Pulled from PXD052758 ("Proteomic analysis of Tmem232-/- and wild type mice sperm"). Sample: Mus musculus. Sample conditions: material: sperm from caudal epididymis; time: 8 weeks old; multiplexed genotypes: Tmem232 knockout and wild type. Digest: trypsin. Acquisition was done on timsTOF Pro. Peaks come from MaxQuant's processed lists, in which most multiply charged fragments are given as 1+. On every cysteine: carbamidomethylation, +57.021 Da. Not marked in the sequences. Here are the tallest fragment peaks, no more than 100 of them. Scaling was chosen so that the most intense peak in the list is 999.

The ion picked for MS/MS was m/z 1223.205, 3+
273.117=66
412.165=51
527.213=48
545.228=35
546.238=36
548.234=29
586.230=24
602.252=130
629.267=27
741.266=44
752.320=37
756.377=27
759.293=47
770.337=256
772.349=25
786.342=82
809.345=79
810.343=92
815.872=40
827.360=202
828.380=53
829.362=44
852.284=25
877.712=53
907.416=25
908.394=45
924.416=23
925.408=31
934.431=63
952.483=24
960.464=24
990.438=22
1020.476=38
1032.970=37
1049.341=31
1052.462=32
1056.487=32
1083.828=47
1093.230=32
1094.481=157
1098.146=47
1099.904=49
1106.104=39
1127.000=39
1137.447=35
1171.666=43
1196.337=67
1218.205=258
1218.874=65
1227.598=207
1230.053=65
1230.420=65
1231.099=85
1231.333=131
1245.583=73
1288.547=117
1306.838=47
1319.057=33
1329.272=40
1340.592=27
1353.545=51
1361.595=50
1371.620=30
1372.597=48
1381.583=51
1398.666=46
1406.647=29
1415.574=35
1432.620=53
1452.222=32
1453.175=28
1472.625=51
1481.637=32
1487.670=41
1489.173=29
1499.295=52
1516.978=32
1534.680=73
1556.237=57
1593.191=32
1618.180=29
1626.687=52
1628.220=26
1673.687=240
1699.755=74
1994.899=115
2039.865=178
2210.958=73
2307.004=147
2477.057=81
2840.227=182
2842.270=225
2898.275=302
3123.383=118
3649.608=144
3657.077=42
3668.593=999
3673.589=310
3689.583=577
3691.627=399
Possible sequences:
1) GSQGSQGPAGPP[Oxidation]GPP[Oxidation]GPP[Oxidation]GPP[Oxidation]GVSGGGYDFGFEGDFYR (prob. 0.30)
2) anything else (prob. 0.70)
Measured neutral mass: 3666.593 Da
Explained peaks: y6 (786.342) | y8 (990.438) | y11 (1415.574) | y12 (1472.625) | y15 (1673.687) | y19 (2039.865) | y22 (2307.004) | y24 (2477.057) | y27^2+ (1372.597) | y29 (2898.275) | y32 (3123.383) | b3 (273.117) | b6 (545.228) | b7 (602.252) | b9 (770.337) | b10 (827.360) | b11 (924.416) | b13 (1094.481) | b16 (1361.595) | b23 (1994.899) | y24-18^2+ (1230.053) | b6-18 (527.213) | b9-18 (752.320) | b10-18 (809.345) | b10-17 (810.343)